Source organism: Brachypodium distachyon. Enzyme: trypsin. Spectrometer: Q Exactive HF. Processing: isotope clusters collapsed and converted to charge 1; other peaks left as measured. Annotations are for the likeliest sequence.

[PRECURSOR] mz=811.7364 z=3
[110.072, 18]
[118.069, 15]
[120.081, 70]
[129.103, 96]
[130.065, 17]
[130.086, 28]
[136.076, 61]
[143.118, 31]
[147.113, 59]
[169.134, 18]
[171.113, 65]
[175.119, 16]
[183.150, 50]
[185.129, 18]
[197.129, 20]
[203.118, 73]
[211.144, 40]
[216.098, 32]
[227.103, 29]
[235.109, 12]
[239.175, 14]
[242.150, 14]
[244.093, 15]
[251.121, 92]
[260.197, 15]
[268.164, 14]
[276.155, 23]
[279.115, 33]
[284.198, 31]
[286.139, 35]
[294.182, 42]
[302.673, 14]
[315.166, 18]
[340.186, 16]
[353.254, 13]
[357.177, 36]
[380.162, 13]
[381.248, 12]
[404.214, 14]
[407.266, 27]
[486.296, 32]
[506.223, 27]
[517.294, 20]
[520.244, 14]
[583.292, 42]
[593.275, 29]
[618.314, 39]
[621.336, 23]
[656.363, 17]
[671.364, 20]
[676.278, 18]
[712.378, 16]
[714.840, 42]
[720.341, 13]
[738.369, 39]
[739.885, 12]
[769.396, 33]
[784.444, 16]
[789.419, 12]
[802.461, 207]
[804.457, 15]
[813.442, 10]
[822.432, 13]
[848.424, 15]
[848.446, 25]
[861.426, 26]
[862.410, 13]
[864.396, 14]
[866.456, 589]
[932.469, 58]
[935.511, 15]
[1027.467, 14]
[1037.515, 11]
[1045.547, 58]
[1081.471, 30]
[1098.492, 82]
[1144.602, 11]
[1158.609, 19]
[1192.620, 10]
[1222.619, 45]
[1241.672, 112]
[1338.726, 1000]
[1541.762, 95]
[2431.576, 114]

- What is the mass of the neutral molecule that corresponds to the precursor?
  In daltons, 2432.187, from (m/z − 1.00728) × 3.

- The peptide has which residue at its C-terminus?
  The residue is lysine (K).

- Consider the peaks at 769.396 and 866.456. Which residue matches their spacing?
  Peak-to-peak difference 97.060; matches proline (P), residue mass 97.053.

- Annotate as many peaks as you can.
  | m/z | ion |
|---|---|
| 147.113 | y(1) |
| 712.378 | y(6) |
| 769.396 | y(7) |
| 866.456 | y(8) |
| 1222.619 | y(12) |
| 279.115 | b(2) |
| 380.162 | b(3) |
| 593.275 | b(5) |
| 864.396 | b(8) |
| 1027.467 | b(9) |
| 1098.492 | b(10) |
| 129.103 | y(1)-18 |
| 130.086 | y(1)-17 |
| 802.461 | y(8)-64 |
| 1081.471 | b(10)-17 |
| 251.121 | a(2) |
| 242.150 | internal AIG |
| 244.093 | internal GDA |
| 268.164 | internal IPG |
| 286.139 | internal IGD |
| 315.166 | internal TNV |
| 357.177 | internal AIGD |
| 583.292 | internal PGPM(ox)LA |
| 110.072 | imm(H) |
| 120.081 | imm(F) |
| 136.076 | imm(Y) |

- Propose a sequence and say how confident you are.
  FMTNVN(deam)GVYAIGDAIPGPM(ox)LAHK (0.85)